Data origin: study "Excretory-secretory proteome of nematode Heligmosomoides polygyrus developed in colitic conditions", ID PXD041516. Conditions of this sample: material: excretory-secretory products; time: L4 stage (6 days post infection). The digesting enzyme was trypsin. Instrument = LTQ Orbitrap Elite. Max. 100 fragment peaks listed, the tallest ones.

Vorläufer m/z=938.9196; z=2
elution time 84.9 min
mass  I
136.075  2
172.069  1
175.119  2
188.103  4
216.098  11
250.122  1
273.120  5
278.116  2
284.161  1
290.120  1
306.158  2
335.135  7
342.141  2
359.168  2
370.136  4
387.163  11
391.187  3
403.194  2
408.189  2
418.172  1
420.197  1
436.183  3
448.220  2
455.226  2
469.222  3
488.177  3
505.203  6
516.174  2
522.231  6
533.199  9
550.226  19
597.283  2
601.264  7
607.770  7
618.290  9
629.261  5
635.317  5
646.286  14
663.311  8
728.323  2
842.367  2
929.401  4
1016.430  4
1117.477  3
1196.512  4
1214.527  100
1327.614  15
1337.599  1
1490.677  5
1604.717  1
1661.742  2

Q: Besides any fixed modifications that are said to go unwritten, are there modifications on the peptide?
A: None.

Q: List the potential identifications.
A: {"NTGNYLPTSSNMQYMR": 0.99}

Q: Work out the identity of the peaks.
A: immonium Y at 136.075, y1 at 175.119, a2 at 188.103, b2 at 216.098, b3 at 273.120, internal NY at 278.116, y2 at 306.158, internal GNY at 335.135, a4 at 359.168, b4-17 at 370.136, b4 at 387.163, internal TGNY at 436.183, internal GNYL at 448.220, y3 at 469.222, a5 at 522.231, b5-17 at 533.199, b5 at 550.226, y4 at 597.283, y10^2 at 607.770, a6 at 635.317, b6-17 at 646.286, b6 at 663.311, y5 at 728.323, y6 at 842.367, y7 at 929.401, y8 at 1016.430, y9 at 1117.477, y10-18 at 1196.512, y10 at 1214.527, y11 at 1327.614, y12 at 1490.677, y13 at 1604.717, y14 at 1661.742

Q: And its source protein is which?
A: Venom allergen/ancylostoma secreted protein-like 1 isoform 2 (G4XWW4), residues 316 to 331.